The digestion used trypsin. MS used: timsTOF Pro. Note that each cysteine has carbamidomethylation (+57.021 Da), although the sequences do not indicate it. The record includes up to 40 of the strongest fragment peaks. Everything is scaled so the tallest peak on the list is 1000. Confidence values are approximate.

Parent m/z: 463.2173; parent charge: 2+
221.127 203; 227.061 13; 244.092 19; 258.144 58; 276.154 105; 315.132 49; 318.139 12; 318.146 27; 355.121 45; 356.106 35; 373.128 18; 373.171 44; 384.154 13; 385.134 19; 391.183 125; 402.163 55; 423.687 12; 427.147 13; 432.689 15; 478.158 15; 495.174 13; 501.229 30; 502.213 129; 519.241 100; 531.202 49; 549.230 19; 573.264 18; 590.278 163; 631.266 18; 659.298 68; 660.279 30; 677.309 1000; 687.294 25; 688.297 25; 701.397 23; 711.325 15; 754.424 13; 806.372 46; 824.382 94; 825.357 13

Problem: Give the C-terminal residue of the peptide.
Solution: Lysine, symbol K.

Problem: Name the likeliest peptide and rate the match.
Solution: TFSAQDEK - 99%

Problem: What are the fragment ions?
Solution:
- y2, 276.154
- y3, 391.183
- y4, 519.241
- y5, 590.278
- y6, 677.309
- y7, 824.382
- y2-H2O, 258.144
- y3-H2O, 373.171
- y4-H2O, 501.229
- y4-NH3, 502.213
- y6-H2O, 659.298
- y6-NH3, 660.279
- y7-H2O, 806.372
- b3-H2O, 318.146
- a2, 221.127
- QD internal, 244.092
- AQD internal, 315.132
- SAQD internal, 402.163

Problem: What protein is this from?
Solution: DUF3576 domain-containing protein (CCNA_03864, A0A0H3CEJ8), residues 40 to 47.

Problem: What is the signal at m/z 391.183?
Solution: At m/z 391.183: y3, corresponding to the last 3 residues (DEK), charge 1+.

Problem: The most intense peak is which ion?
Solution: The ion at m/z 677.309 is y6, corresponding to the last 6 residues (SAQDEK), charge 1+.